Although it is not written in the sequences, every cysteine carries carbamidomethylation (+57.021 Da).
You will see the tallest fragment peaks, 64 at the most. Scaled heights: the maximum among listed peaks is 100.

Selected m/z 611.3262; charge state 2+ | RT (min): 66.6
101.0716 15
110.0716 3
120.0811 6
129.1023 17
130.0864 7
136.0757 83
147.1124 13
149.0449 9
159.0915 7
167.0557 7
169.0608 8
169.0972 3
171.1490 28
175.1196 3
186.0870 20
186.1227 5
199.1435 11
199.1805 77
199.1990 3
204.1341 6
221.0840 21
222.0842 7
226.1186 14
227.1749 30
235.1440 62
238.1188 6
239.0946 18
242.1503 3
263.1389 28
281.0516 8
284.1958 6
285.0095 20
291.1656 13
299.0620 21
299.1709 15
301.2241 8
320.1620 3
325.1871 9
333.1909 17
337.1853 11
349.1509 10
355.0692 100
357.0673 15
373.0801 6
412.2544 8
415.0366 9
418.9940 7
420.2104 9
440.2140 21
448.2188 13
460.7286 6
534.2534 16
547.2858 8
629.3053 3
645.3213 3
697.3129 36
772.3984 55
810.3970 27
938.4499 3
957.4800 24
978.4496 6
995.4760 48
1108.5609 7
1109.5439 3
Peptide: LLGQIYNESGK
Match confidence: confident
Lower-ranked matches: none in contention
Precursor error: -1.8 ppm
Intensity explained: 41%
Bond coverage: 10 of 10
Observed mass: 1220.638 Da
Peak assignments: 101.07 imm Q | 129.10 y1-H2O | 130.09 y1-NH3 | 136.08 imm Y | 147.11 y1 | 186.12 y2-H2O | 199.18 a2 | 204.13 y2 | 227.17 b2 | 284.20 b3 | 291.17 y3 | 299.17 int(LGQ) | 412.25 b4 | 420.21 y4 | 460.73 y8-H2O²⁺ | 534.25 y5 | 697.31 y6 | 810.40 y7 | 938.45 y8 | 978.45 y9-NH3 | 995.48 y9 | 1108.56 y10

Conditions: Proteins were cut into peptides with trypsin. Recorded with HCD fragmentation (instrument: Q Exactive HF).